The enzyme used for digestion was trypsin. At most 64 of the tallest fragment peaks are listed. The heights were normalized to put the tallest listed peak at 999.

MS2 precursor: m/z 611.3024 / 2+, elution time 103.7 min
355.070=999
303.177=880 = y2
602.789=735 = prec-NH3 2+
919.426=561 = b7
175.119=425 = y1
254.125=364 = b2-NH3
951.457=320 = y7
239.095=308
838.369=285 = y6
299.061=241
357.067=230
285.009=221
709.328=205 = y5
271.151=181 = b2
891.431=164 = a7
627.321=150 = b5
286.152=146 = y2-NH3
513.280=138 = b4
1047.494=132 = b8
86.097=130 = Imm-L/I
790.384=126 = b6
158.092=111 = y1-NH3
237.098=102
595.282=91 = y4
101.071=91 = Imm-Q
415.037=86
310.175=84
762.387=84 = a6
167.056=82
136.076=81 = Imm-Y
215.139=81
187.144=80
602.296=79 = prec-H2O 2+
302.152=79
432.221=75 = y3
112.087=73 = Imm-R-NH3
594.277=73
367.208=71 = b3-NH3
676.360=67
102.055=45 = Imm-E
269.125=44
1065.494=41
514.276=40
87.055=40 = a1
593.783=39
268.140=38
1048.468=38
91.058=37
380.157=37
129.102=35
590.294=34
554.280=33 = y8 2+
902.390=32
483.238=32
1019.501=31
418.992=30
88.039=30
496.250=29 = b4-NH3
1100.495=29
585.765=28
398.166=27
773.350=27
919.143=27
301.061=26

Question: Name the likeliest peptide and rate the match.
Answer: NRIENYEQR
Certainty: almost certain
Not ruled out: nothing close

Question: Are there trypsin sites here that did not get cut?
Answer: Count: 1. Location: after R2.